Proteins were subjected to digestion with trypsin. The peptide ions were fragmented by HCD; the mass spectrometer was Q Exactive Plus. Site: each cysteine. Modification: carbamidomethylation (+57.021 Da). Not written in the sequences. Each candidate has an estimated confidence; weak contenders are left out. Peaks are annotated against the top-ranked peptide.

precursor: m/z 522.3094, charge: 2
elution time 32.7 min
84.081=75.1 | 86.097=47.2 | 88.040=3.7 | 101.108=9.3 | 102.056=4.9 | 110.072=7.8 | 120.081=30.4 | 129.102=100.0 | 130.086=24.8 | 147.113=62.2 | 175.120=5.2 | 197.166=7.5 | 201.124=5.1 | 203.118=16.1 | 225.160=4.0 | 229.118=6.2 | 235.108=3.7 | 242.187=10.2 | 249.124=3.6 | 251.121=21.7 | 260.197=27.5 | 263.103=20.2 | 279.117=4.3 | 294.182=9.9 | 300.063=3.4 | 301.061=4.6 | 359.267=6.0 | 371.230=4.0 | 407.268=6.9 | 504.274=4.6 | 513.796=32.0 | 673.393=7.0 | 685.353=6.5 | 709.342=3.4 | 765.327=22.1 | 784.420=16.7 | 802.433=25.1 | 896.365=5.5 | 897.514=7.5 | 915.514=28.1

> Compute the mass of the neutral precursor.
It is 1042.604 Da, since (m/z − 1.00728) × 2 gives that value.

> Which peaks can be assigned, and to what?
y1 +K 147.113
y2 +L 260.197
y3 +V 359.267
y6 +NAE 673.393
y7 +E 802.433
y8 +L 915.514
b2 +KL 242.187
b3 +E 371.230
b6 +NAE 685.353
b7 +V 784.420
b8 +L 897.514
y1-18 129.102
y1-17 130.086
b2-17 225.160
a1 101.108
p-17^2+ 513.796
int EV-28 201.124
int EV 229.118
immonium K-17 84.081
immonium L/I 86.097
immonium E 102.056

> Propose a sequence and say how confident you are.
KLENAEVLK (confidence 99%)

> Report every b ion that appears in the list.
b2, b3, b6, b7 and b8.